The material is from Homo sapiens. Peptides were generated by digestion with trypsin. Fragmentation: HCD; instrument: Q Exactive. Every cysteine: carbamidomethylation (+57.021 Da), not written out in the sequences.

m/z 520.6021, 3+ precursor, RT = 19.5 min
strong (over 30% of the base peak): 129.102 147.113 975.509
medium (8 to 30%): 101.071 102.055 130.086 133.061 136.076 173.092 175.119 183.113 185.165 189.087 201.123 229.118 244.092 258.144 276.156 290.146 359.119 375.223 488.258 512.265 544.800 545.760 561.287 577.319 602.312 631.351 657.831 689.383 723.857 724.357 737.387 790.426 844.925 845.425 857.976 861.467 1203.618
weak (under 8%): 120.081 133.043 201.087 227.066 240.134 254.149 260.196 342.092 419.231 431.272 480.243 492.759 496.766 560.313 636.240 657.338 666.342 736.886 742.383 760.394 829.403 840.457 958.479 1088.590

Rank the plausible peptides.
LDQDINATKADVEK - 99%

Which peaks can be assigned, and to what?
147.113  y1
276.156  y2
375.223  y3
561.287  y5
689.383  y6
790.426  y7
861.467  y8
975.509  y9
488.258  y9++
1088.590  y10
544.800  y10++
1203.618  y11
602.312  y11++
666.342  y12++
723.857  y13++
229.118  b2
129.102  y1-H2O
130.086  y1-NH3
258.144  y2-H2O
958.479  y9-NH3
657.338  y12-H2O++
657.831  y12-NH3++
201.123  a2
359.119  int DQD
101.071  imm Q
102.055  imm E
724.357  y13++ M+1

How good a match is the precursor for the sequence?
We calculate m/z 520.6019, so the error is +0.4 ppm.

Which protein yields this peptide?
Cdc42-interacting protein 4 (TRIP10, Q15642), residues 158 to 171.

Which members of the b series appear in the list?
b2.